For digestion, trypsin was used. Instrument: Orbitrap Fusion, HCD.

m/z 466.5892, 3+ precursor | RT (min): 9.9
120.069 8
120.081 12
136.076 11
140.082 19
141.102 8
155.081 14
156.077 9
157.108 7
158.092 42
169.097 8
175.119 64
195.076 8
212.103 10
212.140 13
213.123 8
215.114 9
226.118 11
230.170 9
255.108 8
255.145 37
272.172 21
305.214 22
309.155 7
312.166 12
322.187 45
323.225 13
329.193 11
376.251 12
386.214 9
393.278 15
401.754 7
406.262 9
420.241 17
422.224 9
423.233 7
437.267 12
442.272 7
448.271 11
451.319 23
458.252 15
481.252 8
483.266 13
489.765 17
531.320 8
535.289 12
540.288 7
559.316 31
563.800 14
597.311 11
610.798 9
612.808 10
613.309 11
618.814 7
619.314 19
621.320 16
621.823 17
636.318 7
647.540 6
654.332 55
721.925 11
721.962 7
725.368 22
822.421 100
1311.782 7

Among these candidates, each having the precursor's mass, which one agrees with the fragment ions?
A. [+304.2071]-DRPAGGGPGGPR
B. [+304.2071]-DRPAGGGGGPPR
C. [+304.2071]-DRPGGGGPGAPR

The answer is A. Per candidate, the matched b and y ions number 15 for A, 12 for B and 7 for C.

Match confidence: 99%
Identified fragments: 141.102 internal-PA-CO; 155.081 internal-GP; 157.108 y1-H2O; 158.092 y1-NH3; 169.097 internal-PA; 175.119 y1; 212.103 internal-GGP; 226.118 internal-PAG; 255.145 y2-NH3; 272.172 y2; 305.214 cleaved tag; 309.155 internal-PGGP; 312.166 y3-NH3; 329.193 y3; 386.214 y4; 420.241 b1; 458.252 b7^2; 481.252 y11-NH3^2; 483.266 y5; 489.765 y11^2; 535.289 b9^2; 540.288 y6; 559.316 b2-NH3; 563.800 b10^2; 597.311 y7; 654.332 y8; 725.368 y9; 822.421 y10